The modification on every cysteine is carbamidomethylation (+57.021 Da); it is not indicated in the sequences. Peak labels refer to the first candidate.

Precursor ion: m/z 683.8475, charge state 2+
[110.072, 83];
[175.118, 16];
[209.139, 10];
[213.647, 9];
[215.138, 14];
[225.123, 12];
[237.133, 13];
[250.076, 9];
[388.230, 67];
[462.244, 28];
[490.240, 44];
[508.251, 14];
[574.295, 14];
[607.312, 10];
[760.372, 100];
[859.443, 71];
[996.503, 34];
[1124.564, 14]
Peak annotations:
175.118	y_1
388.230	y_4
574.295	y_6
760.372	y_7
859.443	y_8
996.503	y_9
1124.564	y_11
508.251	b_5
490.240	b_9(2+)
225.123	b_2-18
215.138	a_2
209.139	internal HV-28
237.133	internal HV
110.072	Imm-H
Top hit: ELGAHVWADGGVR
Probability: 0.99
Not ruled out: none close
Modified residues: none
Precursor error: +1.1 ppm
Matched intensity: 90%
Bonds covered: 7 of 12
Neutral mass: 1365.680 Da
Residues the ladder does not order: E1-L2, G3-A4, A8-D9, G10-V12

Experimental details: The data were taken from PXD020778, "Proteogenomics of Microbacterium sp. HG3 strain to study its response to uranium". The sample comes from Microbacterium sp. Conditions of this sample: strain: HG3. Digestion was done with trypsin. Tandem mass spectra were obtained on Q Exactive HF.